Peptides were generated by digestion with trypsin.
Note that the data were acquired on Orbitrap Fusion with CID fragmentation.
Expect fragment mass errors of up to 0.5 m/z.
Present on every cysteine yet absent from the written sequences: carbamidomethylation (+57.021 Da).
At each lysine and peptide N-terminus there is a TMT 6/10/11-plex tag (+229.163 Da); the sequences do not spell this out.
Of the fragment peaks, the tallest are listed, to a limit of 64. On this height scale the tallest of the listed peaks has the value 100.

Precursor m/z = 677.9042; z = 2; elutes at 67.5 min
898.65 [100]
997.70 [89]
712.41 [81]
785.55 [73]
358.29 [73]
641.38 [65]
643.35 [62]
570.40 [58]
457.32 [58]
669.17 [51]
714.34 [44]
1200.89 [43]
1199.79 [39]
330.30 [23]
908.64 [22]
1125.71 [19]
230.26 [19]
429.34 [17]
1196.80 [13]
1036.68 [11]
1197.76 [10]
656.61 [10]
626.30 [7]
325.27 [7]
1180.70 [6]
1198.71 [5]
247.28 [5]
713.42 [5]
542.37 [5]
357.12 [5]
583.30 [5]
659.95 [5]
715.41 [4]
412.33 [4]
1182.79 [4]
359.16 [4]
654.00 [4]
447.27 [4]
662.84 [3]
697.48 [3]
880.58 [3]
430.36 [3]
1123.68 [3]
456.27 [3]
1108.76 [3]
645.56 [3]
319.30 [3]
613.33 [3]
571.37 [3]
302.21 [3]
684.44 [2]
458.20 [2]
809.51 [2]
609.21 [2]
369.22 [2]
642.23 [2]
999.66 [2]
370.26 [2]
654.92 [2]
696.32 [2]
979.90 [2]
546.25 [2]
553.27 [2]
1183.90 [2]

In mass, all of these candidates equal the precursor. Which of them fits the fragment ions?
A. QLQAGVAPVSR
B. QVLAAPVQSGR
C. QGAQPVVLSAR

Answer: B
Matching b and y ions: 4 for A, 18 for B and 3 for C.

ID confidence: very strong, 99%
Identified fragments: 319.30 y3, 447.27 y4, 643.35 y6, 714.34 y7, 785.55 y8, 898.65 y9, 997.70 y10, 358.29 b1, 457.32 b2, 570.40 b3, 641.38 b4, 712.41 b5, 809.51 b6, 908.64 b7, 1036.68 b8, 1123.68 b9, 1180.70 b10, 302.21 y3-NH3, 626.30 y6-NH3, 697.48 y7-NH3, 330.30 a1, 429.34 a2, 542.37 a3, 684.44 a5, 669.17 precursor-H2O++, 359.16 b1 isotope, 458.20 b2 isotope, 571.37 b3 isotope, 642.23 b4 isotope, 713.42 b5 isotope, 715.41 y7 isotope